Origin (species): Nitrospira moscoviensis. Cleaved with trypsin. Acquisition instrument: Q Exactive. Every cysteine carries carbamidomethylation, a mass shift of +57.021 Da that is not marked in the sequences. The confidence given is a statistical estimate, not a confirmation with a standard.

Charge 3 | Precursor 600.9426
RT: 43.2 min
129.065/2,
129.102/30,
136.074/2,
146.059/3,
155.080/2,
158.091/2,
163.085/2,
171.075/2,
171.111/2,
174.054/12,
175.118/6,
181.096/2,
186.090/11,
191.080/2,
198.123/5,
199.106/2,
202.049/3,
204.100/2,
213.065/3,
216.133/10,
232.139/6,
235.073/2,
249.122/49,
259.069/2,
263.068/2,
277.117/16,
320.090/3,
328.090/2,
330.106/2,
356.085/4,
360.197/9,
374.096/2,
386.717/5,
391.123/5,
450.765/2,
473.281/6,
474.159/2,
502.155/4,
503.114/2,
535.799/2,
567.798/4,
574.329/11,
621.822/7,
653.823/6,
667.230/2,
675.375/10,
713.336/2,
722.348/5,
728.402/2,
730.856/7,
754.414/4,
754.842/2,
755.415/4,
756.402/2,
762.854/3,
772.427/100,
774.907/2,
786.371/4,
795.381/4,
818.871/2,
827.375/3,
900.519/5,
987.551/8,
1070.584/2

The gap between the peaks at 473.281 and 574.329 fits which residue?
Measured gap 101.048 versus residue mass 101.048: a match to threonine (T).

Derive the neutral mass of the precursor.
M = (m/z − 1.00728) × 3 = 1799.806 Da.

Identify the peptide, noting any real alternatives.
FEW(diox)GDM(ox)SKPTTLQGR, probability 90%

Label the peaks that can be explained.
772.427 y7
249.122 a2
277.117 b2
574.329 y5
216.133 internal-SK
675.375 y6
360.197 y3
987.551 y9
621.822 y12-CH4SO++
730.856 y13-CH4SO++
473.281 y4
232.139 y2
175.118 y1
653.823 y12++
900.519 y8
391.123 internal-W(diox)GD
198.123 internal-SK-H2O
386.717 y7++
567.798 y10++
795.381 y14-CH4SO++
754.414 y7-H2O
762.854 y13++
320.090 internal-GDM(ox)
827.375 y14++
263.068 internal-DM(ox)
450.765 y8++
171.111 internal-PT-CO
235.073 internal-M(ox)S
158.091 y1-NH3
535.799 y10-CH4SO++
818.871 y14-NH3++
199.106 internal-PT
181.096 internal-PT-H2O
1070.584 y10-CH4SO
667.230 b5

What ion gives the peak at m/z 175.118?
That's y1 at m/z 175.118, in other words the last residue (R), charge 1+.